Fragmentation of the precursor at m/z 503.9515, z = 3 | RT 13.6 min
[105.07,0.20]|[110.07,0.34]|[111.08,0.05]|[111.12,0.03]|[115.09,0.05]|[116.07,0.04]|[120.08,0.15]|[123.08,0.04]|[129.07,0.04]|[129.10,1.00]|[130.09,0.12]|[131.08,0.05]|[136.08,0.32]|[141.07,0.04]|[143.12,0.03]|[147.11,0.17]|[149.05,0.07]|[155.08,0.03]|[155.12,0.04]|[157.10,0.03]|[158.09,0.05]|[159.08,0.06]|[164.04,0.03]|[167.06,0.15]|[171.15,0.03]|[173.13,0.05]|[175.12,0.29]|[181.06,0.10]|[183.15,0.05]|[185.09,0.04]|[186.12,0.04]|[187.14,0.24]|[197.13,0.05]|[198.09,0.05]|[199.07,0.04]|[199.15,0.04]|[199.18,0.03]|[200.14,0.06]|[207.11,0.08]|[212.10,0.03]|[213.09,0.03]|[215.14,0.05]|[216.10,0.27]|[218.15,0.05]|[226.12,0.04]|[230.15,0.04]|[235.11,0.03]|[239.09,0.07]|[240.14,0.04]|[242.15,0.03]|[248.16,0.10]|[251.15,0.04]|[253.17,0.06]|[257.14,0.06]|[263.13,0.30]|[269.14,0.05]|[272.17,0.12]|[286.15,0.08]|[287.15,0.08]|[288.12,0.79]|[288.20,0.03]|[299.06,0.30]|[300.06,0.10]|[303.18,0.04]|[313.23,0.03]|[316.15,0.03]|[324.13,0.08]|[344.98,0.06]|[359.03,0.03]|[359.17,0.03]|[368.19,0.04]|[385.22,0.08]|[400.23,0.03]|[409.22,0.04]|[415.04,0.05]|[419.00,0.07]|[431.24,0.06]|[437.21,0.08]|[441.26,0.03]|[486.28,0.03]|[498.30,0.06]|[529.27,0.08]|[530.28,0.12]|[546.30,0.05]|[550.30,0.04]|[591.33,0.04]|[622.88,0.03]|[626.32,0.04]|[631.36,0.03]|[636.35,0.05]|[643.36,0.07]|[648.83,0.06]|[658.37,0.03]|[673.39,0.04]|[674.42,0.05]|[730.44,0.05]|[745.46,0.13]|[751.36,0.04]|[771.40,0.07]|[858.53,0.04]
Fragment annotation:
m/z 110.07: H immonium
m/z 116.07: y_2-NH3(2+)
m/z 129.10: y_1-H2O
m/z 130.09: y_1-NH3
m/z 147.11: y_1
m/z 198.09: b_2-H2O
m/z 199.07: b_2-NH3
m/z 216.10: b_2
m/z 230.15: y_2-H2O
m/z 248.16: y_2
m/z 498.30: y_10(2+)
m/z 591.33: y_12(2+)
m/z 674.42: y_7
m/z 745.46: y_8
Likeliest peptide: SQIADHLAGKAGITK
How sure: confident, 99%
Alternatives: nothing close
Chemical formula: C65H112N20O21 | Calculated mass: 1508.8311 Da | Mass error: +1.0 ppm | Matched intensity: 27% | Bond coverage: 7 of 14 | Protein's organism: Nitrospira moscoviensis | Precursor neutral mass: 1508.833 Da

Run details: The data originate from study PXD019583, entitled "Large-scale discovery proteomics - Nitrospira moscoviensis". Source organism: Nitrospira moscoviensis. Recorded for this sample: strain: M-1; genome: NZ_CP011801.1; material: cells; medium: NOB mineral salts medium with nitrite; setting: membrane bioreactor, steady state; extract: membrane protein fraction (DDM solubilised). The proteins underwent trypsin digestion. Instrument for these spectra: Q Exactive.